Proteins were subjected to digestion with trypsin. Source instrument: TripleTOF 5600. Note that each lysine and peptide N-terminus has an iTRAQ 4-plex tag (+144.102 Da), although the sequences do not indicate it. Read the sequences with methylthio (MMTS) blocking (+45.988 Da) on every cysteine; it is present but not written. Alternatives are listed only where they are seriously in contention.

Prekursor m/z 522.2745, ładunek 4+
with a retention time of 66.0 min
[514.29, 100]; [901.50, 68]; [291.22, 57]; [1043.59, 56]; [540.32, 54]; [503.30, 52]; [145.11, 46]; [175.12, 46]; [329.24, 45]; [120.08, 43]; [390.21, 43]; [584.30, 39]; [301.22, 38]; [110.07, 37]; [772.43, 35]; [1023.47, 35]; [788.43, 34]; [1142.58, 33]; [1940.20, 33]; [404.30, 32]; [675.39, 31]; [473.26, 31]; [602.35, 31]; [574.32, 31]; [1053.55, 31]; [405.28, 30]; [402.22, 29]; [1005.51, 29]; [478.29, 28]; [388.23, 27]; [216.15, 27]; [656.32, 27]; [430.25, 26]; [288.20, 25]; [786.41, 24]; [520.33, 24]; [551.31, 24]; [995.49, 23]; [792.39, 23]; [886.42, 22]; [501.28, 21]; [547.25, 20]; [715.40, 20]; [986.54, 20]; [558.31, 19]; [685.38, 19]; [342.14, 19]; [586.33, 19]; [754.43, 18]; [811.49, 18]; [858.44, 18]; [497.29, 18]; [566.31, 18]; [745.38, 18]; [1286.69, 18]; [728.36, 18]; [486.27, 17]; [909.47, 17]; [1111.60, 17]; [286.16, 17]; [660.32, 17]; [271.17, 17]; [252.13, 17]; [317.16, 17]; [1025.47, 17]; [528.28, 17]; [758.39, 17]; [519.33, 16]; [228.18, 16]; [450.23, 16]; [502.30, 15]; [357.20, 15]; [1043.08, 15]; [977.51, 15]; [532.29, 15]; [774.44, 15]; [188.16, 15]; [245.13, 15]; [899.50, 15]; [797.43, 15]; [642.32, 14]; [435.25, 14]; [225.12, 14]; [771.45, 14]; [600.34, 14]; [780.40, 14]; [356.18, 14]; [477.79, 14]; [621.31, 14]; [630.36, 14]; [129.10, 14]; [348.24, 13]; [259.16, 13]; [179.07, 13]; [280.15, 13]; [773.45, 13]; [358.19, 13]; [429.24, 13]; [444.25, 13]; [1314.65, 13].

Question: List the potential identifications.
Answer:
1) HTASDRLQNFPTALSQR, 99%

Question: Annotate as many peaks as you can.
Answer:
110.07 → H immonium
175.12 → y1
286.16 → y2-NH3
390.21 → y3
486.27 → y4-NH3
503.30 → y4
566.31 → b14(3+)
584.30 → b9(2+)
656.32 → b5
675.39 → y6
754.43 → y7-H2O
772.43 → y7
792.39 → b13(2+)
901.50 → y8-H2O
1053.55 → b8
1314.65 → b10

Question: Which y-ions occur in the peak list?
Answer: y1, y3, y4, y6 and y7.

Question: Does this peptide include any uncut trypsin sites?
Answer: The enzyme failed to cut after R6, giving a count of 1.

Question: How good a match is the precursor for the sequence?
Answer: We calculate m/z 522.2782, so the error is -7.1 ppm.

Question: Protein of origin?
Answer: Phosphomannomutase (DN052_02270, A0A2W1KKL4), residues 381 to 397.